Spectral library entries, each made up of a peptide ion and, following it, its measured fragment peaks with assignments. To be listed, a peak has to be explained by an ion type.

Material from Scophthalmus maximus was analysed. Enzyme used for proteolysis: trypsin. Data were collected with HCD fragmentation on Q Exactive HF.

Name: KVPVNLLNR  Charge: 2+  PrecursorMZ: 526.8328
mz=175.119 int=24 y_1
mz=210.161 int=5 b_2-H2O
mz=228.171 int=9 b_2
mz=413.251 int=49 y_7(2+)
mz=629.379 int=20 y_5
mz=728.436 int=8 y_6
mz=825.495 int=100 y_7
P(correct): 99%

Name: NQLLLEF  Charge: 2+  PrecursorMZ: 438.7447
mz=120.081 int=97 F immonium
mz=166.086 int=100 y_1
mz=243.108 int=59 b_2
mz=277.120 int=38 y_2-H2O
mz=356.192 int=56 b_3
mz=469.273 int=26 b_4
P(correct): 95%

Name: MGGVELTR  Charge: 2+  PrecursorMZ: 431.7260
mz=161.075 int=6 a_2
mz=175.120 int=24 y_1
mz=189.069 int=14 b_2
mz=246.091 int=11 b_3
mz=276.167 int=5 y_2
mz=389.252 int=8 y_3
mz=518.293 int=31 y_4
mz=617.362 int=10 y_5
mz=674.383 int=36 y_6
mz=731.405 int=100 y_7
P(correct): 99%